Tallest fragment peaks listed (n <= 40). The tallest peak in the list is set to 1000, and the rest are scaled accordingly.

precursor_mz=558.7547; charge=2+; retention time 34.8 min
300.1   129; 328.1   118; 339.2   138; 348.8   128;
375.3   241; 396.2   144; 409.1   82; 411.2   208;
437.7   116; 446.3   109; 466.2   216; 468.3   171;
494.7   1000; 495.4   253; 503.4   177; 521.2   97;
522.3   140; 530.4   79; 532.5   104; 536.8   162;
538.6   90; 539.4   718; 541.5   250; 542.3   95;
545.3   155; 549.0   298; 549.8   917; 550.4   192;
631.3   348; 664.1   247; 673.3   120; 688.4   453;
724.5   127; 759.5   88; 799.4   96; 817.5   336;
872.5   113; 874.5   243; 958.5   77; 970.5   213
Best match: GAGGGQ(+0.98)GAGGAGGGGK - 0.99
Calculated mass: 1115.4956 Da | Precursor mass error: -0.6 ppm | Backbone bonds with an ion: 11 of 15 | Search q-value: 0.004
Fragment ions: 300.1 = b5, 375.3 = y5, 411.2 = b6-H2O, 446.3 = y6, 468.3 = b7-H2O, 494.7 = y14^2, 503.4 = y7, 530.4 = y15^2, 539.4 = b8-H2O, 549.8 = precursor-H2O^2, 631.3 = y9, 688.4 = y10, 799.4 = b12, 817.5 = y11, 874.5 = y12, 970.5 = b15

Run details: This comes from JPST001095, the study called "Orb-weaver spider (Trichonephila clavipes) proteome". Species sampled: Trichonephila clavipes. Conditions of this sample: material: dragline silk. The proteins were cleaved with trypsin. These spectra were measured on LTQ Orbitrap. Expect fragment mass errors of up to 0.5 m/z.